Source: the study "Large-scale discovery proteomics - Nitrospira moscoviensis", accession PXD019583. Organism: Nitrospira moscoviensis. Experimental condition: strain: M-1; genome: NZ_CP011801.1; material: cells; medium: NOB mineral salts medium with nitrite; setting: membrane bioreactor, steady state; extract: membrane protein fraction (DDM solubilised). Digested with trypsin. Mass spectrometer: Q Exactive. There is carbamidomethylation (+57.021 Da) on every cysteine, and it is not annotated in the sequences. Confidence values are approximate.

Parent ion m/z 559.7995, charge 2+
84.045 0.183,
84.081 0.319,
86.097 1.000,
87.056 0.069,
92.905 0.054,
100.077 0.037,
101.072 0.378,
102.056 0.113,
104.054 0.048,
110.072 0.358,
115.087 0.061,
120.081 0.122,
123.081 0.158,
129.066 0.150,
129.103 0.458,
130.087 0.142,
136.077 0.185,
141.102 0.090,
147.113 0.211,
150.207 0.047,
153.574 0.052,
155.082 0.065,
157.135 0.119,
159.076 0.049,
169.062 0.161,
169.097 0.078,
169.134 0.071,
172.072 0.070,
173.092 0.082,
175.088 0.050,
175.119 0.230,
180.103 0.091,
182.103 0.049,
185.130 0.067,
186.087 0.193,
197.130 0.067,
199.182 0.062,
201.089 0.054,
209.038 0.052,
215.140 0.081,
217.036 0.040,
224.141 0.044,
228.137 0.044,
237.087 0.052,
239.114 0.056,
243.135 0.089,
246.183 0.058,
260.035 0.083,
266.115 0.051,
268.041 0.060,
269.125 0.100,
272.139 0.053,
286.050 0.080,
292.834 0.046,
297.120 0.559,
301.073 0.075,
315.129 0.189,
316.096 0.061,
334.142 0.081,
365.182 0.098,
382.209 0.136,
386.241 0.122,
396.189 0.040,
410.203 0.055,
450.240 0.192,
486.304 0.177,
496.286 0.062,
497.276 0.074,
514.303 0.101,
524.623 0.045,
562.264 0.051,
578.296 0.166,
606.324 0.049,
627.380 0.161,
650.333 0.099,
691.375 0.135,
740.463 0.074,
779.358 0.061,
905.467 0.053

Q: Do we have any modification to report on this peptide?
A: Yes, the following: oxidation on M8.

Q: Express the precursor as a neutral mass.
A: 1117.584 Da, i.e. (m/z − 1.00728) × 2.

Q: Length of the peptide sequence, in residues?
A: 10 residues long.

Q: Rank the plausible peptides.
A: EGQLIQGM(ox)VK [very strong]

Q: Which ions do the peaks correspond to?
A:
86.097,immonium L/I
297.120,b3-H2O
129.103,y1-H2O
101.072,immonium Q
84.081,immonium K-NH3
147.113,y1
450.240,y4
315.129,b3
84.045,immonium E-H2O
578.296,y5
627.380,y6-CH4SO
169.062,b2-H2O
130.087,y1-NH3
691.375,y6
386.241,y4-CH4SO
102.056,a1
740.463,y7-CH4SO
246.183,y2
410.203,b4-H2O
159.076,a2
104.054,immonium M

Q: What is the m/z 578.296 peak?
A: The peak at m/z 578.296 is assigned to y5, which represents the last 5 residues (QGMVK), charge 1+.

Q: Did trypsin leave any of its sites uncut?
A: It has none.